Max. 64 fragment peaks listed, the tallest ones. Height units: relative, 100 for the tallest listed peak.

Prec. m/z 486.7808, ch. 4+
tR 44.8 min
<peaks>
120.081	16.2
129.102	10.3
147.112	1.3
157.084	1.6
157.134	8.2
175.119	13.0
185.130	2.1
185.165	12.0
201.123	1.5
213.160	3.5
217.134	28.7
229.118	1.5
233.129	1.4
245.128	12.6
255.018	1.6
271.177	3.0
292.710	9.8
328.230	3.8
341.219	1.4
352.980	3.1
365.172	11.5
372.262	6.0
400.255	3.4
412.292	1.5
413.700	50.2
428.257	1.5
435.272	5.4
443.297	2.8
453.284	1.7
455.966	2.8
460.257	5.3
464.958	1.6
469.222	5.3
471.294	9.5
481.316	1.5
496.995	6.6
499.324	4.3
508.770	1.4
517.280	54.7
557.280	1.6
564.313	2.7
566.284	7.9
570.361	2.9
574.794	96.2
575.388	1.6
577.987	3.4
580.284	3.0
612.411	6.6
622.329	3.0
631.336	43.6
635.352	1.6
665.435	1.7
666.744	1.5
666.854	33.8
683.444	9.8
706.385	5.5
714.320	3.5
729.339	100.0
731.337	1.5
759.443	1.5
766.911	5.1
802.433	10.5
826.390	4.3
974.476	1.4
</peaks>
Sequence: VIKASIAIDNGRAAEFIR, probability 0.99
PTMs: none; Cleavages seen: 14 of 17; Source protein: Zinc finger CCHC-type and RNA-binding motif-containing protein 1 (ZCRB1, Q8TBF4); Position in protein: 80-97; Organism: Homo sapiens; Neutral mass: 1943.094 Da; Order taken from the database: V1-I2, G11-R12, F16-I17
Fragment assignments:
- y1+, 175.119
- y3+, 435.272
- y4+, 564.313
- y5+, 635.352
- y6+, 706.385
- y8++, 460.257
- y9++, 517.280
- y10++, 574.794
- y11++, 631.336
- y12++, 666.854
- y14++, 766.911
- y15++, 802.433
- y16+++, 577.987
- b2+, 213.160
- b4+, 412.292
- b5+, 499.324
- b6+, 612.411
- b7+, 683.444
- y2-NH3+, 271.177
- y9-NH3++, 508.770
- y10-NH3++, 566.284
- y11-H2O++, 622.329
- b5-H2O+, 481.316
- b7-H2O+, 665.435
- a2+, 185.165
- int IA-CO, 157.134
- int IA, 185.130
- int SI, 201.123
- int ID, 229.118
- int IKAS, 400.255
- immonium F, 120.081

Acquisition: Sampled organism(s): Homo sapiens. Protease: trypsin. MS2 fragmentation method: HCD.